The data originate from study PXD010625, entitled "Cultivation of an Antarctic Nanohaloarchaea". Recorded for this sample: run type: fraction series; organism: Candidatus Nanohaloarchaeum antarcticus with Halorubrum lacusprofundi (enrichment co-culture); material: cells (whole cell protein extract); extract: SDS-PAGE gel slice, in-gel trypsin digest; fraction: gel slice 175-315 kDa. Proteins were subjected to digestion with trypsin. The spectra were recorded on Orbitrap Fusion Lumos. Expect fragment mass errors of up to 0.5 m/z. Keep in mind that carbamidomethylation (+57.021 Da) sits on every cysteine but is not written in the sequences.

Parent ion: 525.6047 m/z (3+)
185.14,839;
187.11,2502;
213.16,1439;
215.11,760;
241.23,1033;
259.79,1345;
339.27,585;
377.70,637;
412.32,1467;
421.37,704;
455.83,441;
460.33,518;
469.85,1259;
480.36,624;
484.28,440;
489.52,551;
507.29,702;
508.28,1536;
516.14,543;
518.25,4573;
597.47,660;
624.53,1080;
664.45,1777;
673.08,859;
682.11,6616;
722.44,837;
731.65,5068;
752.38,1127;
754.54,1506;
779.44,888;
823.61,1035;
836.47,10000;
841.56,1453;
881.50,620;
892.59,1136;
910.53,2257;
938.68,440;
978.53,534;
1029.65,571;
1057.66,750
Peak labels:
- y3, 421.37
- y4, 518.25
- y4(2+), 259.79
- y6, 752.38
- y7, 881.50
- y8, 978.53
- y10(2+), 624.53
- y11(2+), 682.11
- y12(2+), 731.65
- b2, 213.16
- b4, 484.28
- b5, 597.47
- b7, 823.61
- b7(2+), 412.32
- b8, 910.53
- b8(2+), 455.83
- b9, 1057.66
- y11-H2O(2+), 673.08
- y12-H2O(2+), 722.44
- b8-H2O, 892.59
- a2, 185.14
Best candidate: IVDRIPESFPMDR
Probability: 0.99
Alternatives: none in contention
Chemical formula: C69H111N19O21S
Theoretical neutral mass: 1573.7923 Da
Explained intensity: 55%
Bonds covered: 10 of 12
Measured neutral mass: 1573.792 Da